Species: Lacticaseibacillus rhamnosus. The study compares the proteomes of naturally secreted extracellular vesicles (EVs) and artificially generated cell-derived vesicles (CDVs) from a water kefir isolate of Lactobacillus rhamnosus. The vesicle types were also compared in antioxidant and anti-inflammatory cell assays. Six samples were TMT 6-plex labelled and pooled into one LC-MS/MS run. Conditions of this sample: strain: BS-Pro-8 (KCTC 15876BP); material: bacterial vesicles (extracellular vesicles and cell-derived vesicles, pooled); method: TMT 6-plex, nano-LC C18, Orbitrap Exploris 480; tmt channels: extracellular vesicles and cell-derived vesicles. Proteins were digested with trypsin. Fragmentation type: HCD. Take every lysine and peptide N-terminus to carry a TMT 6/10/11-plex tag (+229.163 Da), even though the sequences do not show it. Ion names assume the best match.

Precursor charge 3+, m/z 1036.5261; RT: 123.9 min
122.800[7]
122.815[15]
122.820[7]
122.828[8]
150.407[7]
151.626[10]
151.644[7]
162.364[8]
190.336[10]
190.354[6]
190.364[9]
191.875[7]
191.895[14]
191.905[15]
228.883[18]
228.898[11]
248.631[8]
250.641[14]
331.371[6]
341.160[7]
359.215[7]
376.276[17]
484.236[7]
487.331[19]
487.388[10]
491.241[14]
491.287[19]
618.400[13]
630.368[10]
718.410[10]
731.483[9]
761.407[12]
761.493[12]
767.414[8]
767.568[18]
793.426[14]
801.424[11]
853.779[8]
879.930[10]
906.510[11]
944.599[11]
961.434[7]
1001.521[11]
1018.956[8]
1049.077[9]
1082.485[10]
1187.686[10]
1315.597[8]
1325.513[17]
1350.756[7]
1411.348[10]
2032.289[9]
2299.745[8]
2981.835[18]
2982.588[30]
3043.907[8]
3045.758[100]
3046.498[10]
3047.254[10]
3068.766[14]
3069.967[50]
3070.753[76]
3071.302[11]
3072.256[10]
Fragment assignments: 376.276 = y1, 618.400 = y3, 731.483 = y4, 944.599 = y7, 1187.686 = y9, 1350.756 = y10, 801.424 = y13²⁺, 359.215 = b1, 630.368 = b4, 793.426 = b5, 906.510 = b6, 1082.485 = b18²⁺
Match: EVATYLSGPDEDGGHYDQAAALIEK
Match confidence: 0.90
Modifications: only the fixed ones | Chemical formula: C131[13C]8H213N31[15N]2O47 | Calculated mass: 3106.5501 Da | Cleavages seen: 11 of 24 | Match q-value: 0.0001 | Neutral mass: 3106.556 Da | Residues the ladder does not order: V2-T4, S7-D12, G13-H15, D17-Q18, I23-E24